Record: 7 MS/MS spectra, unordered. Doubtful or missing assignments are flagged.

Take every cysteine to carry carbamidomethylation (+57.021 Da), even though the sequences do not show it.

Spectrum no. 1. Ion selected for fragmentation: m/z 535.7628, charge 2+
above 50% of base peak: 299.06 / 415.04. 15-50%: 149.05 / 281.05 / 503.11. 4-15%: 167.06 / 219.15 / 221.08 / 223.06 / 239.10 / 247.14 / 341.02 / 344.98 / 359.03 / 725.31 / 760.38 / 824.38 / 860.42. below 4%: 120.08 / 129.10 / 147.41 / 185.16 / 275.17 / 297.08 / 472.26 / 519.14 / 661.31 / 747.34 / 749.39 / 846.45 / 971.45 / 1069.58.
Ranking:
- VFVSEM[+15.9949]NTK - fairly high, 90%
Ions assigned:
| m/z | ion |
|---|---|
| 824.38 | y7 |
| 219.15 | a2 |
| 725.31 | y6 |
| 247.14 | b2 |
| 760.38 | y7-CH4SO |
| 120.08 | imm(F) |
| 661.31 | y6-CH4SO |
| 971.45 | y8 |
| 129.10 | y1-H2O |

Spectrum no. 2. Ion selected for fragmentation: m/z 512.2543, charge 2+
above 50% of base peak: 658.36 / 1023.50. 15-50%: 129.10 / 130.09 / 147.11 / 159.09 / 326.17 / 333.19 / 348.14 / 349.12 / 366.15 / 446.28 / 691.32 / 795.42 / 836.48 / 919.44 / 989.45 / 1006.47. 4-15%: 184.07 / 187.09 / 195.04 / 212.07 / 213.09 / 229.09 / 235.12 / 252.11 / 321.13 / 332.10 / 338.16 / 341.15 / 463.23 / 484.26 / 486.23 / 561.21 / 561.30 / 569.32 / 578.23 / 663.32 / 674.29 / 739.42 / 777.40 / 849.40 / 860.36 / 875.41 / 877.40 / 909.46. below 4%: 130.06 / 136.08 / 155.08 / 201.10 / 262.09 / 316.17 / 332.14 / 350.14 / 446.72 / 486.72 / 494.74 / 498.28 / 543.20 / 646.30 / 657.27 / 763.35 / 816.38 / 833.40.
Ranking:
- NNHPDLWK - high, 99%
Ions assigned:
| m/z | ion |
|---|---|
| 658.36 | y5 |
| 1023.50 | p |
| 795.42 | y6 |
| 366.15 | b3 |
| 147.11 | y1 |
| 159.09 | imm(W) |
| 691.32 | b6 |
| 333.19 | y2 |
| 348.14 | b3-H2O |
| 326.17 | int PDL |
| 129.10 | y1-H2O |
| 130.09 | y1-NH3 |
| 349.12 | b3-NH3 |
| 446.28 | y3 |
| 578.23 | b5 |
| 674.29 | b6-NH3 |
| 777.40 | y6-H2O |
| 212.07 | b2-NH3 |
| 561.21 | b5-NH3 |
| 561.30 | y4 |
| 663.32 | a6 |
| 877.40 | b7 |
| 909.46 | y7 |
| 213.09 | int PD |
| 849.40 | a7 |
| 463.23 | int HPDL |
| 252.11 | int NH |
| 338.16 | a3 |
| 235.12 | int HP |
| 229.09 | b2 |
| 316.17 | y2-NH3 |
| 446.72 | y7-NH3²⁺ |
| 201.10 | a2 |

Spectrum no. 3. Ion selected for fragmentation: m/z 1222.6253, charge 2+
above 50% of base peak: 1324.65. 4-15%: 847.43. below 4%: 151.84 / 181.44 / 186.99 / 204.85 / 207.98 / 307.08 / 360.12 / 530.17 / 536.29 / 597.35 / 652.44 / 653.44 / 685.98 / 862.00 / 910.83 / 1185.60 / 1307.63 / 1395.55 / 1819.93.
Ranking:
- GPLASAGAPAIVDPPPADSSEQQLR - low, 60%
Ions assigned:
| m/z | ion |
|---|---|
| 1324.65 | y12 |
| 847.43 | y7 |
| 1819.93 | y17 |
| 1307.63 | y12-NH3 |
| 536.29 | b7-H2O |
| 1185.60 | y24-NH3²⁺ |

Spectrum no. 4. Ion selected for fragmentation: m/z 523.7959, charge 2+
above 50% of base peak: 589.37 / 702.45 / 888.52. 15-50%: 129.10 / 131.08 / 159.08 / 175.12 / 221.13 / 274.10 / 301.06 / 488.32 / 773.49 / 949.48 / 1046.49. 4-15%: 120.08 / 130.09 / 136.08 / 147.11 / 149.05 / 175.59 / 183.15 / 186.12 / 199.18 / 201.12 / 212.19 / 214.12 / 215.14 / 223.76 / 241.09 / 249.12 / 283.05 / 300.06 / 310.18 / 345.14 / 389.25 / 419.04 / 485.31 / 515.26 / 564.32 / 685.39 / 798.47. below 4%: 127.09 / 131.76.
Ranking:
- SADALTVLTR - high, 99%
Ions assigned:
| m/z | ion |
|---|---|
| 589.37 | y5 |
| 888.52 | y8 |
| 702.45 | y6 |
| 274.10 | b3 |
| 773.49 | y7 |
| 131.08 | a2 |
| 159.08 | b2 |
| 488.32 | y4 |
| 175.12 | y1 |
| 345.14 | b4 |
| 201.12 | int TV |
| 389.25 | y3 |
| 215.14 | int LT |

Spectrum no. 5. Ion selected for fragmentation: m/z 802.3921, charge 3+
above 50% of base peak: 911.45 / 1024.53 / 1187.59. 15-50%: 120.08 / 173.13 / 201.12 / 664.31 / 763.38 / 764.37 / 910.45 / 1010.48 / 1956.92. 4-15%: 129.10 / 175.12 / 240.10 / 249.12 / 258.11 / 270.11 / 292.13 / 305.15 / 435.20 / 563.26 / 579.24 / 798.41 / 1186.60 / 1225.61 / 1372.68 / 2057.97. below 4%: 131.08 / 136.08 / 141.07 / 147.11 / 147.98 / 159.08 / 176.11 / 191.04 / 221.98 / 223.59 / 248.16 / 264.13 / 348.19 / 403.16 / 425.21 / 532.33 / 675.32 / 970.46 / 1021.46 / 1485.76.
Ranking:
- SIFTGANNDLFSKPDSTNTFTK - fairly high, 90%
Ions assigned:
| m/z | ion |
|---|---|
| 1010.48 | y9 |
| 173.13 | a2 |
| 201.12 | b2 |
| 120.08 | imm(F) |
| 1956.92 | y18 |
| 2057.97 | y19 |
| 1225.61 | y11 |
| 129.10 | y1-H2O |
| 1372.68 | y12 |
| 798.41 | y7 |
| 348.19 | b3 |
| 970.46 | y18-NH3²⁺ |
| 248.16 | y2 |
| 1485.76 | y13 |
| 147.11 | y1 |

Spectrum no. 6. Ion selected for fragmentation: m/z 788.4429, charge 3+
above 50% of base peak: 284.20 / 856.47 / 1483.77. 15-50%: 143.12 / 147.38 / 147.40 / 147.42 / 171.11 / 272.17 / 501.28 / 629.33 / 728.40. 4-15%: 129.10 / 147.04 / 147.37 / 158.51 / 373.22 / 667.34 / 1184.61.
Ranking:
- AVLLQNIKPMAQTVQVQQTPR - fairly high, 90%
Ions assigned:
| m/z | ion |
|---|---|
| 856.47 | y7 |
| 1483.77 | y13 |
| 284.20 | b3 |
| 728.40 | y6 |
| 629.33 | y5 |
| 272.17 | y2 |
| 143.12 | a2 |
| 501.28 | y4 |
| 171.11 | b2 |
| 373.22 | y3 |

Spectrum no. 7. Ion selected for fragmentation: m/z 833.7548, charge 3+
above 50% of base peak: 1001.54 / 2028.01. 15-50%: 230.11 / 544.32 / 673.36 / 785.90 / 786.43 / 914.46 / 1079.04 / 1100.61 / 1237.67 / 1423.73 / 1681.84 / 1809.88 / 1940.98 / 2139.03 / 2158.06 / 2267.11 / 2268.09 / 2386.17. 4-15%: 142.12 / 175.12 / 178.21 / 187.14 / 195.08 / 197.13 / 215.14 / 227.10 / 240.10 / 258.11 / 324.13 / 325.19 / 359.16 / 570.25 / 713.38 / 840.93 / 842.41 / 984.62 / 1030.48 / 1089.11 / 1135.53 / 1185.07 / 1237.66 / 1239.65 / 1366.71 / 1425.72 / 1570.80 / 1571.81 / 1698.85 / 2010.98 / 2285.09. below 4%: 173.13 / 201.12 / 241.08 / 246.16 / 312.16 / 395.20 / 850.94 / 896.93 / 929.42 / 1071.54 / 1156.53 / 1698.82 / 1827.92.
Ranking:
- ITQESLEQFGEHVSQLEANIAR - high, 99%
Ions assigned:
| m/z | ion |
|---|---|
| 1001.54 | y9 |
| 2028.01 | y18 |
| 1100.61 | y10 |
| 1423.73 | y13 |
| 914.46 | y16²⁺ |
| 2386.17 | y21 |
| 1940.98 | y17 |
| 2268.09 | y20-NH3 |
| 1681.84 | y15-NH3 |
| 1809.88 | b16-NH3 |
| 673.36 | y6 |
| 785.90 | y14²⁺ |
| 230.11 | int TQ |
| 544.32 | y5 |
| 2139.03 | y19-H2O |
| 1079.04 | y19²⁺ |
| 2267.11 | y20-H2O |
| 258.11 | int QE |
| 187.14 | a2 |
| 1237.66 | y11 |
| 1698.85 | y15 |
| 2285.09 | y20 |
| 1570.80 | y14 |
| 325.19 | b3-H2O |
| 197.13 | b2-H2O |
| 175.12 | y1 |
| 2010.98 | y18-NH3 |
| 215.14 | b2 |
| 840.93 | y15-H2O²⁺ |
| 1366.71 | y12 |
| 359.16 | int TQE |
| 240.10 | int QE-H2O |
| 324.13 | int GEH |
| 1185.07 | y21-NH3²⁺ |
| 1827.92 | y16 |
| 246.16 | y2 |
| 173.13 | int SL-CO |
| 201.12 | int SL |

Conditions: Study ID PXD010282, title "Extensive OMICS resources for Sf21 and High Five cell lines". The study's record names Spodoptera frugiperda and Trichoplusia ni. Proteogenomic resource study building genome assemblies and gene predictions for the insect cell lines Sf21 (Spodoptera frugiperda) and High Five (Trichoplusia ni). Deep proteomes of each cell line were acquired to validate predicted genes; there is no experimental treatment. Digest: trypsin. These are deconvoluted peaks, so an ion of higher charge, the precursor included, can appear at its 1+ m/z.